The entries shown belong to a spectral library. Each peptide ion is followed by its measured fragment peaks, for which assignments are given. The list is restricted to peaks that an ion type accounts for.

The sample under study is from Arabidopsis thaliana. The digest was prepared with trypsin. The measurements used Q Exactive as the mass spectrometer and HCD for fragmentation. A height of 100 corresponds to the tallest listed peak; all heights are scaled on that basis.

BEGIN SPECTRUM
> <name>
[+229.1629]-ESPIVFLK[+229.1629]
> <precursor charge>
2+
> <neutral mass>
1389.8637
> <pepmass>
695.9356
mass/charge  norm. int.  Annotation
120.080  29  immonium F
230.169  100  intact tag
331.216  15  a1
359.212  34  b1
376.275  57  y1
397.240  5  SPIV internal
418.248  10  a2
446.246  28  b2
473.315  5  y6^2+
489.357  16  y2
628.383  19  a4
636.426  22  y3
656.378  12  b4
687.425  12  p-NH3^2+
727.452  10  a5
735.504  10  y4
755.450  23  b5
902.518  8  b6
945.636  9  y6
END SPECTRUM
How sure: 99%

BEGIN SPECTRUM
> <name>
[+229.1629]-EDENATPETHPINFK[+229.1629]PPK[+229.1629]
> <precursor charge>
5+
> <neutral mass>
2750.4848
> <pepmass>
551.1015
mass/charge  norm. int.  Annotation
110.071  86  immonium H
120.081  11  immonium F
230.169  39  intact tag
328.151  8  TPE internal
359.211  9  b1
376.271  32  y1
465.210  13  PETH internal
473.326  13  y2
474.238  47  b2
537.851  7  y5^2+
570.380  53  y3
594.875  37  y6^2+
603.280  45  b3
619.370  8  NFK[+229.1629] internal
621.699  34  y12^3+
622.026  36  y12^3+ 13C
651.421  22  y7^2+
689.332  7  a4
699.944  100  y8^2+
717.320  62  b4
768.476  8  y9^2+
788.359  21  b5
829.516  17  PINFK[+229.1629] internal
END SPECTRUM
How sure: 99%

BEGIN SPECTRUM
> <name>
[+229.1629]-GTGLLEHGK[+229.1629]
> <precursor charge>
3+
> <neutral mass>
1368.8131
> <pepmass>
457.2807
mass/charge  norm. int.  Annotation
110.072  100  immonium H
230.171  35  intact tag
285.683  20  y3^2+
287.192  3  b1
328.202  2  y7^3+
341.201  4  y4-H2O^2+
376.278  13  y1
388.240  4  b2
433.299  59  y2
445.262  27  b3
530.351  19  a4
558.347  34  b4
570.359  13  y3
671.432  13  b5
681.394  3  y4-H2O
699.403  4  y4
772.480  3  a6
800.479  7  b6
END SPECTRUM
How sure: 99%

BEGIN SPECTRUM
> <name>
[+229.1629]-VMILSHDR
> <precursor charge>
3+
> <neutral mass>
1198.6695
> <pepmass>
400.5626
mass/charge  norm. int.  Annotation
110.071  25  immonium H
112.087  4  immonium R-NH3
158.092  4  y1-NH3
159.092  1  y1-NH3 13C
175.118  49  y1
197.103  3  SH-CO internal
214.105  13  y3^2+
225.097  16  SH internal
230.169  14  intact tag
253.093  5  HD internal
257.620  9  y4^2+
273.118  3  y2-NH3
290.144  13  y2
301.242  12  a1
322.115  2  SHD-H2O internal
329.237  59  b1
340.125  4  SHD internal
410.178  5  y3-NH3
427.204  12  y3
432.282  9  a2
453.211  1  LSHD internal
460.277  100  b2
496.226  4  y4-H2O
497.206  5  y4-NH3
514.234  49  y4
545.367  9  a3
573.361  31  b3
609.307  3  y5-H2O
627.317  19  y5
686.446  5  b4
740.396  2  y6
END SPECTRUM
How sure: 99%

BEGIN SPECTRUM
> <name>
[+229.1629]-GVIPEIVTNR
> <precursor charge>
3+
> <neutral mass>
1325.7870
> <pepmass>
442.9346
mass/charge  norm. int.  Annotation
112.087  6  immonium R-NH3
158.092  8  y1-NH3
175.118  26  y1
199.106  17  PE-CO internal
216.098  5  TN internal
227.101  20  PE internal
230.169  26  intact tag
272.135  11  y2-NH3
287.191  23  b1
289.161  7  y2
340.187  3  IPE internal
358.264  30  a2
373.184  9  y3-NH3
386.258  86  b2
390.207  37  y3
471.271  6  y8^2+
471.350  18  a3
489.275  42  y4
499.341  100  b3
602.360  34  y5
697.441  14  a5
713.397  10  y6-H2O
725.436  40  b5
731.399  21  y6
828.454  7  y7
END SPECTRUM
How sure: 99%

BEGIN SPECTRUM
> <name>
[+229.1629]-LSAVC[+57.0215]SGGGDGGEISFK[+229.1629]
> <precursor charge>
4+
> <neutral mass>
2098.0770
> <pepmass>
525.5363
mass/charge  norm. int.  Annotation
115.052  10  GG internal
120.083  70  immonium F
133.045  54  immonium C(cam)
187.074  15  GE internal
230.174  100  intact tag
343.259  11  b1
376.281  87  y1
430.294  37  b2
473.334  19  a3
501.333  100  b3
523.351  61  y2
572.408  15  a4
600.401  95  b4
610.387  86  y3
723.470  17  y4
760.431  19  b5
END SPECTRUM
How sure: 99%